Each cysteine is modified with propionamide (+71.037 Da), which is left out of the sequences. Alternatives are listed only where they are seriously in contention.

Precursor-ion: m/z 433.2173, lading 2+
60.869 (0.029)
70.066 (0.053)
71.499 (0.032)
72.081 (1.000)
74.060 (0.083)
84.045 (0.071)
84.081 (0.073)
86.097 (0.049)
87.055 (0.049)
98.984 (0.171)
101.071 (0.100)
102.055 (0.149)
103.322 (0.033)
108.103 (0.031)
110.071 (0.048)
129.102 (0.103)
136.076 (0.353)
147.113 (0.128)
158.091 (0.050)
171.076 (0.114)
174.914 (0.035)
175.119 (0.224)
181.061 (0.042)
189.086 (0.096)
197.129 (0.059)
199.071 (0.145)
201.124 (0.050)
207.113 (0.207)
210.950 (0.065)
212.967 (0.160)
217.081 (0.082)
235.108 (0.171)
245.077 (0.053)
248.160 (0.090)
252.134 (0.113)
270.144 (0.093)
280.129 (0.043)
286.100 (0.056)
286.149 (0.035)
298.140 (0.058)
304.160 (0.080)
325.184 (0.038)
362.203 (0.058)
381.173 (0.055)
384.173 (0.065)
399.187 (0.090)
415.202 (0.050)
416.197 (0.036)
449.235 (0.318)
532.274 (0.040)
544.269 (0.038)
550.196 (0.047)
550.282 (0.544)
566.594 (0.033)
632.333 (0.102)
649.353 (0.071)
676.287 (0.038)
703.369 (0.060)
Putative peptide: ESVTSNTK
How sure: almost certain
Mods: none; Calculated mass: 864.4189 Da; Share of listed intensity explained: 52%; Bond coverage: 6 of 7; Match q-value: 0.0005; Protein match: Dmx like 1 (DMXL1, A0A3Q1NC20); Residues: 1129-1136; Measured neutral mass: 864.420 Da; Residues whose order the peaks leave open: E1-S2
What each peak is:
60.869 (0.029) <n/a>
70.066 (0.053) <n/a>
71.499 (0.032) <n/a>
72.081 (1.000) <Imm-V>
74.060 (0.083) <Imm-T>
84.045 (0.071) <Imm-E-H2O>
84.081 (0.073) <Imm-K-NH3>
86.097 (0.049) <n/a>
87.055 (0.049) <Imm-N>
98.984 (0.171) <n/a>
101.071 (0.100) <n/a>
102.055 (0.149) <a1>
103.322 (0.033) <n/a>
108.103 (0.031) <n/a>
110.071 (0.048) <n/a>
129.102 (0.103) <y1-H2O>
136.076 (0.353) <n/a>
147.113 (0.128) <y1>
158.091 (0.050) <n/a>
171.076 (0.114) <n/a>
174.914 (0.035) <n/a>
175.119 (0.224) <n/a>
181.061 (0.042) <n/a>
189.086 (0.096) <a2>
197.129 (0.059) <n/a>
199.071 (0.145) <b2-H2O>
201.124 (0.050) <int(VT)>
207.113 (0.207) <n/a>
210.950 (0.065) <n/a>
212.967 (0.160) <n/a>
217.081 (0.082) <b2>
235.108 (0.171) <n/a>
245.077 (0.053) <n/a>
248.160 (0.090) <y2>
252.134 (0.113) <n/a>
270.144 (0.093) <n/a>
280.129 (0.043) <n/a>
286.100 (0.056) <n/a>
286.149 (0.035) <n/a>
298.140 (0.058) <b3-H2O>
304.160 (0.080) <n/a>
325.184 (0.038) <n/a>
362.203 (0.058) <y3>
381.173 (0.055) <n/a>
384.173 (0.065) <n/a>
399.187 (0.090) <b4-H2O>
415.202 (0.050) <n/a>
416.197 (0.036) <n/a>
449.235 (0.318) <y4>
532.274 (0.040) <y5-H2O>
544.269 (0.038) <n/a>
550.196 (0.047) <n/a>
550.282 (0.544) <y5>
566.594 (0.033) <n/a>
632.333 (0.102) <n/a>
649.353 (0.071) <y6>
676.287 (0.038) <n/a>
703.369 (0.060) <n/a>

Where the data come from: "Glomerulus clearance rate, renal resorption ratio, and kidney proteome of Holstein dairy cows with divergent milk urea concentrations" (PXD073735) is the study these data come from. The sample derives from Bos taurus. Sample details: strain: German Holstein; material: kidney cortex and medulla; medium: total mixed ration, 15% crude protein. Cleavage enzyme: trypsin. Source instrument: Q Exactive HF.